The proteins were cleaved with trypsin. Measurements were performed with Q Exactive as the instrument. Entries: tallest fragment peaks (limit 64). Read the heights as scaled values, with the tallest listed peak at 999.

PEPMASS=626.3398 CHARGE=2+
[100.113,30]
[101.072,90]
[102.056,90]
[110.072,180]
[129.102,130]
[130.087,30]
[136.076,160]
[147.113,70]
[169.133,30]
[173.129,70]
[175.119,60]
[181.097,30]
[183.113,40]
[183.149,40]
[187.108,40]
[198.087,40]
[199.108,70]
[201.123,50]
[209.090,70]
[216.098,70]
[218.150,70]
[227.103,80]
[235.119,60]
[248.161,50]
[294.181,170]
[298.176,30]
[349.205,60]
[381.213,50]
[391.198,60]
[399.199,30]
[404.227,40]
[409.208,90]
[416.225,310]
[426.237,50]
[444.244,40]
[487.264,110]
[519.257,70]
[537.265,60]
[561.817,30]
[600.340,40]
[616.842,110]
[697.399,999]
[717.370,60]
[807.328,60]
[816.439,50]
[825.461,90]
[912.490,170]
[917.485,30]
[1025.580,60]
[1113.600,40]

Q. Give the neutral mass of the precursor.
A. Neutral mass = 2 × (m/z − 1.00728) = 1250.665 Da.

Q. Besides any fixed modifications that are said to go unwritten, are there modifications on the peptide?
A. The answer is no.

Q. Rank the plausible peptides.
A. EPLSQPLAPGSR (confidence 0.99)

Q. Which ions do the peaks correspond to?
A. y1 at 175.119, y4 at 416.225, y5 at 487.264, y7 at 697.399, y7++ at 349.205, y8 at 825.461, y9 at 912.490, y10 at 1025.580, y11++ at 561.817, b2 at 227.103, y4-NH3 at 399.199, y8-H2O++ at 404.227, b2-H2O at 209.090, b4-H2O at 409.208, b5-H2O at 537.265, a1 at 102.056, a2 at 199.108, internal-LS-CO at 173.129, internal-LS-H2O at 183.113, internal-SQ-H2O at 198.087, internal-LS at 201.123, internal-SQ at 216.098, internal-PLS at 298.176, internal-PLSQ at 426.237, imm Q at 101.072

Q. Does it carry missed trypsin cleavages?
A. Count: 0.